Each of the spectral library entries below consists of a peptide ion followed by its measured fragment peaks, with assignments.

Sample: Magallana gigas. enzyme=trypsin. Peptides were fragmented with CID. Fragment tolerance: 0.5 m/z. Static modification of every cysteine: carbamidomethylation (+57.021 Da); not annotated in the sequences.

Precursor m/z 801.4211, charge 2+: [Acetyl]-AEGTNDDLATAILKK
345.3: 2
356.3: 4
357.3: 3
373.3: 1
388.4: 3 (y3+)
474.3: 13
499.1: 2
501.4: 2 (y4+)
572.3: 4 (y5+)
589.4: 4
601.7: 2
614.2: 2
615.3: 2
632.3: 3
652.0: 4 (y12++)
671.4: 3
672.2: 3
673.5: 4 (y6+)
674.5: 2 (y6+ isotope)
679.8: 1
680.6: 15 (y13++)
683.1: 1
686.4: 100
687.4: 2
727.1: 4
728.3: 2
735.9: 6
736.5: 5
744.7: 12 (y14++ or y7+)
745.4: 10
746.5: 1
756.5: 2
757.4: 1
758.4: 2
762.2: 1
770.2: 2
774.8: 2
779.6: 3
780.6: 1
782.5: 5
783.6: 14
784.4: 5
785.6: 2
789.8: 2
791.7: 4
792.4: 12 (precursor-H2O++)
793.1: 9
857.6: 7 (y8+)
858.5: 5
909.4: 2
927.6: 4
928.5: 2
929.5: 2
936.6: 2
972.6: 8 (y9+)
973.6: 4 (y9+ isotope)
985.6: 2
1000.7: 1
1083.5: 4 (b11-H2O+)
1084.5: 3
1087.7: 4 (y10+)
1088.6: 2 (y10+ isotope)
1201.7: 4 (y11+)
1202.7: 3 (y11+ isotope)
Reliability: 99%

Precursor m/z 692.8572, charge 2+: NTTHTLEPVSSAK
392.3: 4 (y4+)
454.2: 6 (b4+)
525.9: 18 (y10-H2O++)
528.2: 4
529.2: 7
534.9: 21 (y10++)
537.1: 3 (b5-H2O+)
555.1: 12
564.0: 5
576.4: 21 (y11-H2O++)
585.4: 16 (y11++)
588.3: 24 (y6+)
589.4: 10 (y6+ isotope)
598.4: 16
627.1: 4
628.2: 6
629.4: 4
630.5: 5
631.5: 6
635.8: 5 (y12++)
640.1: 5
647.4: 3
648.4: 4
649.4: 4
650.4: 5
651.3: 4
653.5: 4
657.4: 6
661.0: 5
662.2: 10
663.3: 3
664.4: 8
665.5: 8
666.5: 11
668.4: 4 (b6+)
669.5: 4
670.6: 5
671.4: 3
674.5: 39
675.4: 46
676.3: 7
680.6: 8
683.6: 100 (precursor-H2O++)
684.4: 87
699.2: 4 (y7-H2O+)
717.4: 10 (y7+)
718.4: 4 (y7+ isotope)
719.3: 8
779.4: 5
780.3: 5
797.2: 17 (b7+)
798.3: 5 (b7+ isotope)
812.2: 8
820.4: 9
821.4: 5
830.4: 22 (y8+)
831.5: 8 (y8+ isotope)
931.4: 31 (y9+)
932.4: 12 (y9+ isotope)
994.4: 6
1068.5: 13 (y10+)
1069.5: 5 (y10+ isotope)
1124.3: 4
1169.6: 3 (y11+)
Reliability: 99%

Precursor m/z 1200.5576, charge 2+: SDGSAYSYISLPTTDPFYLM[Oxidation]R
507.2: 3
582.2: 2
598.3: 2 (y4+)
742.4: 2
763.4: 4
778.4: 10
779.4: 5
795.1: 2
832.3: 6
842.4: 20 (y6+)
843.4: 8 (y6+ isotope)
881.5: 2
908.4: 2
926.3: 6 (b9-H2O+)
927.4: 3
944.3: 5 (b9+)
945.4: 3 (b9+ isotope)
957.4: 5 (y7+)
958.5: 2 (y7+ isotope)
978.4: 2
979.5: 2
995.3: 11
996.4: 4
1013.3: 5 (b10-H2O+)
1014.4: 2
1031.1: 2
1058.4: 3 (y8+)
1090.5: 2
1091.5: 2
1108.4: 7
1109.4: 7
1126.5: 22 (b11-H2O+)
1127.5: 8
1143.8: 2
1144.5: 13 (b11+)
1145.5: 8 (b11+ isotope)
1146.7: 3
1153.7: 2
1155.5: 2
1156.6: 2
1168.7: 2
1182.4: 6
1183.4: 7
1184.6: 2
1256.6: 100 (y10+)
1257.5: 62 (y10+ isotope)
1258.5: 14
1300.0: 2
1342.6: 2 (b13+)
1369.6: 8 (y11+)
1370.6: 8 (y11+ isotope)
1371.5: 2
1393.7: 2
1456.7: 18 (y12+)
1457.7: 15 (y12+ isotope)
1458.6: 3
1558.7: 4 (b15+)
1559.7: 3 (b15+ isotope)
1569.8: 7 (y13+)
1570.8: 5 (y13+ isotope)
1732.9: 2 (y14+)
1733.9: 2 (y14+ isotope)
1819.9: 2
1820.9: 3
Reliability: 99%

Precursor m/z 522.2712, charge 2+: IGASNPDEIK
171.1: 3 (b2+)
193.1: 8
221.1: 7
251.2: 8
260.3: 4 (y2+)
339.3: 5
373.3: 8
380.4: 4
384.3: 8
389.3: 3 (y3+)
408.4: 4
412.4: 13
426.3: 5 (b5-NH3+)
428.5: 3
437.4: 6
440.4: 3
443.4: 4 (b5+)
457.4: 3
465.0: 19
466.0: 5
469.3: 4
475.2: 8
482.4: 5
485.3: 12
487.4: 9 (y4-NH3+)
489.5: 4
490.6: 3
494.2: 3
499.6: 4
500.4: 4
502.3: 5
504.0: 15
505.0: 10
506.2: 5
510.2: 7
513.2: 100 (precursor-H2O++)
513.8: 45
515.4: 3
559.3: 21
560.4: 4
590.9: 5
601.4: 23 (y5+)
602.4: 6 (y5+ isotope)
655.2: 3
660.4: 28
661.4: 6
662.4: 4
671.3: 5
690.6: 29
691.4: 6
715.4: 9 (y6+)
784.4: 5
791.4: 15
792.4: 8
793.4: 4
802.5: 12 (y7+)
803.5: 4 (y7+ isotope)
823.5: 32
824.5: 8
873.5: 9 (y8+)
874.5: 4 (y8+ isotope)
897.4: 4 (b9+)
930.5: 15 (y9+)
931.5: 5 (y9+ isotope)
Reliability: 99%